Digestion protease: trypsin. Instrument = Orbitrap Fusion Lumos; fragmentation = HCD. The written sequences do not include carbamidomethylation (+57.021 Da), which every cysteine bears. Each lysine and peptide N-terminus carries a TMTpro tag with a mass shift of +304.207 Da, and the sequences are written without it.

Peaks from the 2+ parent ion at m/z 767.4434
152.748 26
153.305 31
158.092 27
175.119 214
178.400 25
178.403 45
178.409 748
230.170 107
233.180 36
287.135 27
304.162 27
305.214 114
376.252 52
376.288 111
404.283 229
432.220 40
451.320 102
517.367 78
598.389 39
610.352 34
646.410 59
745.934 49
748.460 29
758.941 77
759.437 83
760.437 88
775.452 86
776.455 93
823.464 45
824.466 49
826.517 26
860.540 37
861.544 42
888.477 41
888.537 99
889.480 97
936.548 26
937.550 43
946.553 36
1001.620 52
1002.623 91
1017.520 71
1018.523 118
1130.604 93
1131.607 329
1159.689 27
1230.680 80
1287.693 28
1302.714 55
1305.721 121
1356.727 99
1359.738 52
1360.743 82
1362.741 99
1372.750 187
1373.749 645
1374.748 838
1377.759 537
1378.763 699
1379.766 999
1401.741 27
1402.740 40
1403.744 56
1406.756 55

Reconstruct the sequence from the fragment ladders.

The precursor at m/z 767.4434, charge 2+, has a neutral mass of 1532.872 Da.

y series, read from the C-terminus, beginning at water plus a proton (19.018):
y1 175.119: +156.101 = R
y2 304.162: +129.043 = E
y(n) 759.437: +455.275 = an unresolved gap
y(n) 888.477: +129.040 = E
y(n) 1017.520: +129.043 = E
y(n) 1130.604: +113.084 = L/I
Subtract the last y ion from the whole peptide (MH+): 403.28 = V with the terminal +304.21

The b ions, taken from the N-terminus, build up from a proton (1.007):
b1 404.283: +403.276 = V with the terminal +304.21
b2 517.367: +113.084 = L/I
b3 646.410: +129.043 = E
b4 775.452: +129.042 = E
b5 888.537: +113.085 = L/I
b6 1001.620: +113.083 = L/I

From b 1001.620, y 304.162 and the neutral mass: 229.10 = a gap that fits Q + T (order open)

That gives VLEELL<229.10>ER; these steps do not settle the rest. Leu and Ile weigh the same, so both are written L.

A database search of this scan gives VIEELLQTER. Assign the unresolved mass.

- QT: calculated 229.106, observed 229.10
Whole peptide: calculated 1532.873 Da, measured 1532.872.

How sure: 99%
Labelled peaks: 158.092 (y_1-NH3); 175.119 (y_1); 287.135 (y_2-NH3); 304.162 (y_2); 305.214 (cleaved tag); 376.288 (a_1); 404.283 (b_1); 517.367 (b_2); 646.410 (b_3); 759.437 (y_6); 775.452 (b_4); 860.540 (a_5); 888.477 (y_7); 888.537 (b_5); 1001.620 (b_6); 1017.520 (y_8); 1130.604 (y_9)